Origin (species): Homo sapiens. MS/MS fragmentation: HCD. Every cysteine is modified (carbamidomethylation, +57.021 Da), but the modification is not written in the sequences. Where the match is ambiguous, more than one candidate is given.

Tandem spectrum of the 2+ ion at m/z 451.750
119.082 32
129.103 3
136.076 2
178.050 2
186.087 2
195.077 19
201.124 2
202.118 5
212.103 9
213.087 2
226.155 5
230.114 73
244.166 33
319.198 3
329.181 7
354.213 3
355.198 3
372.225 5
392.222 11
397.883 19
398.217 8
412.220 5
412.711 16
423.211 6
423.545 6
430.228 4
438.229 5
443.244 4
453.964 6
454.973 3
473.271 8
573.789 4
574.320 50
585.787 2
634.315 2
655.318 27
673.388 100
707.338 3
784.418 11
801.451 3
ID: TQVTTQPK
Confidence: 99%
Calculated monoisotopic mass: 901.4869 Da
Matched intensity: 67%
Bonds covered: 6 of 7
Protein: mRNA-capping enzyme (RNGTT, O60942)
Species: Homo sapiens
Neutral mass: 901.485 Da
Order not shown by the fragments: P7-K8
What each peak is:
mz,ion
129.10,y1-H2O
201.12,VT internal
202.12,a2
212.10,b2-H2O
213.09,b2-NH3
226.16,y2-H2O
230.11,b2
244.17,y2
329.18,b3
354.21,y3-H2O
355.20,y3-NH3
372.23,y3
392.22,y7-H2O^2
412.22,b4-H2O
430.23,b4
473.27,y4
574.32,y5
673.39,y6
784.42,y7-NH3
801.45,y7